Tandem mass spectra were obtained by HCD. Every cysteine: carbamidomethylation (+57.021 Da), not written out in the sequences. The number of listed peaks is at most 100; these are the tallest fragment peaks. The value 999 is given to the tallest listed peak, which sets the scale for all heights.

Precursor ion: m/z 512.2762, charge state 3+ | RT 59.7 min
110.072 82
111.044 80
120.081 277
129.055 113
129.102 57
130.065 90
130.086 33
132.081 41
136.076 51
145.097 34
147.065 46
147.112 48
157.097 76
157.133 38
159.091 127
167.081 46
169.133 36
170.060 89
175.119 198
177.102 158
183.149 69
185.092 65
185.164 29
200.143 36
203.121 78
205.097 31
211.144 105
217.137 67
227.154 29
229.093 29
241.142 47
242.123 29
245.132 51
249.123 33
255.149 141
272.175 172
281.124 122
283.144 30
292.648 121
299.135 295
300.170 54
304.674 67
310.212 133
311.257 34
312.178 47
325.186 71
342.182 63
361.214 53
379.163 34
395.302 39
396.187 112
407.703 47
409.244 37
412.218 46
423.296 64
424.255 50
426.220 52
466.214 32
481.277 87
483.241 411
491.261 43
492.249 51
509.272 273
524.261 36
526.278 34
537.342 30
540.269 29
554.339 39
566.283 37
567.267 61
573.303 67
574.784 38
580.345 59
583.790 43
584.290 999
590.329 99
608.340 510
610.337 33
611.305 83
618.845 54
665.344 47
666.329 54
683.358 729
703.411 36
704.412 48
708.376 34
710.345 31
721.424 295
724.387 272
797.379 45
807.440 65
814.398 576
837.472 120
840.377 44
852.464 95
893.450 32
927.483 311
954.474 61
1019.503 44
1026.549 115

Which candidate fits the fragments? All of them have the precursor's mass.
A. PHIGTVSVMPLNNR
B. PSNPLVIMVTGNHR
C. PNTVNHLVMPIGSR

B. Per candidate, the matched b and y ions number 1 for A, 21 for B and 2 for C.

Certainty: 0.99
Matched peaks: 175.119 -> y(1) | 312.178 -> y(2) | 426.220 -> y(3) | 483.241 -> y(4) | 242.123 -> y(4)^2 | 584.290 -> y(5) | 292.648 -> y(5)^2 | 683.358 -> y(6) | 342.182 -> y(6)^2 | 814.398 -> y(7) | 407.703 -> y(7)^2 | 927.483 -> y(8) | 1026.549 -> y(9) | 618.845 -> y(11)^2 | 185.092 -> b(2) | 299.135 -> b(3) | 396.187 -> b(4) | 509.272 -> b(5) | 608.340 -> b(6) | 721.424 -> b(7) | 852.464 -> b(8) | 466.214 -> y(4)-NH3 | 566.283 -> y(5)-H2O | 567.267 -> y(5)-NH3 | 665.344 -> y(6)-H2O | 666.329 -> y(6)-NH3 | 610.337 -> y(11)-NH3^2 | 167.081 -> b(2)-H2O | 281.124 -> b(3)-H2O | 379.163 -> b(4)-NH3 | 491.261 -> b(5)-H2O | 492.249 -> b(5)-NH3 | 590.329 -> b(6)-H2O | 703.411 -> b(7)-H2O | 157.097 -> a(2) | 481.277 -> a(5) | 580.345 -> a(6) | 183.149 -> internal PL-CO | 211.144 -> internal PL | 217.137 -> internal IM-CO | 245.132 -> internal IM | 310.212 -> internal PLV | 325.186 -> internal NPL | 412.218 -> internal SNPL | 423.296 -> internal PLVI | 424.255 -> internal NPLV | 554.339 -> internal PLVIM | 110.072 -> immonium H